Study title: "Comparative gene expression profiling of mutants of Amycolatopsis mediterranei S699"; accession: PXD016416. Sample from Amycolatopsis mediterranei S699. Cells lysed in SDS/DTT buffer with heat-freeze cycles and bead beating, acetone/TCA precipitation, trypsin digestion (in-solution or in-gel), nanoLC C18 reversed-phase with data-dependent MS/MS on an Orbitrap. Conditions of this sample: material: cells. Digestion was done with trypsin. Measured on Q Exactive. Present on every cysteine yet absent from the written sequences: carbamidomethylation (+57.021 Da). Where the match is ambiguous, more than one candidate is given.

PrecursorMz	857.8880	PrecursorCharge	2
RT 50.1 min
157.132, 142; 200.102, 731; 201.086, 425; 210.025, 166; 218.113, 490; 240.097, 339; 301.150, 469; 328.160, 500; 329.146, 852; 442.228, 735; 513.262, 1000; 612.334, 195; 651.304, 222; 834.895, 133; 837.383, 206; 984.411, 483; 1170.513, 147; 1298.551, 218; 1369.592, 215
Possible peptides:
1) ALEEAHWM(ox)WQAQQA	near certain, 99%
Mods: oxidation on M8; Elemental formula: C76H107N21O23S; Error: +2.6 ppm; Explained intensity: 58%; Cleavages seen: 6 of 13; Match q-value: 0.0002; Protein: Starvation-inducible DNA protecting protein (RAM_45510, A0A9R0P7B7); Protein positions: 145-158; Taxon: Amycolatopsis mediterranei; Measured neutral mass: 1713.761 Da
Explained peaks:
218.113	y2+
651.304	b6+
837.383	b7+
984.411	b8+
1298.551	b10+
1369.592	b11+
200.102	y2-H2O+
201.086	y2-NH3+
328.160	y3-H2O+
329.146	y3-NH3+
157.132	a2+